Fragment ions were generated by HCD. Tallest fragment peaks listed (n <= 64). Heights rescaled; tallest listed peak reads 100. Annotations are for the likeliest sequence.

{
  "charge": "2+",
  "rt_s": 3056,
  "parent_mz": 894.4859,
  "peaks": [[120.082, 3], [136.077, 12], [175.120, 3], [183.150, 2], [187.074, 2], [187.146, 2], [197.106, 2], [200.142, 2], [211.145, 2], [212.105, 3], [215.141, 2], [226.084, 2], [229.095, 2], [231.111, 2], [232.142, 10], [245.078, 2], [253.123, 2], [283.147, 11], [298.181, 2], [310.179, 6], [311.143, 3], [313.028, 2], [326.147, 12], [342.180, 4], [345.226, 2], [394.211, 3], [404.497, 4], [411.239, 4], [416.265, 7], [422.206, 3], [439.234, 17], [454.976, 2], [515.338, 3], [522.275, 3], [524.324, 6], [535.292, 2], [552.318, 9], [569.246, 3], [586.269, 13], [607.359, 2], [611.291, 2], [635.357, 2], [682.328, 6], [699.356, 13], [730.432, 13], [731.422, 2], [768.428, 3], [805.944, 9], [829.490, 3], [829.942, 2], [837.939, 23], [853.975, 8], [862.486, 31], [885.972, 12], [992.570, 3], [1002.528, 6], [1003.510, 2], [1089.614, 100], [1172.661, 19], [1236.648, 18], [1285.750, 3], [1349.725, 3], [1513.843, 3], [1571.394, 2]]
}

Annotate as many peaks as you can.
y1 175.120
y2 232.142
y3 345.226
y4 416.265
y5 515.338
y7 730.432
y8 829.490
y9 992.570
y10 1089.614
y11 1236.648
y12 1349.725
y15++ 837.939
b2 211.145
b4 439.234
b5 552.318
b6 699.356
y15-CH4SO++ 805.944
b4-NH3 422.206
b5-NH3 535.292
b6-CH4SO 635.357
b6-NH3 682.328
a2 183.150
a4 411.239
a5 524.324
prec-CH4SO++ 862.486
prec-NH3++ 885.972
internal-PN 212.105
internal-NN 229.095
internal-PNN 326.147
internal-NNL 342.180
internal-PNNLM[+15.9949] 586.269
imm Y 136.077

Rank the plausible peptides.
IPNNLM[+15.9949]PYVSQVAIGR
Confidence: 0.99

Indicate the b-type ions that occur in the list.
b2, b4, b5 and b6.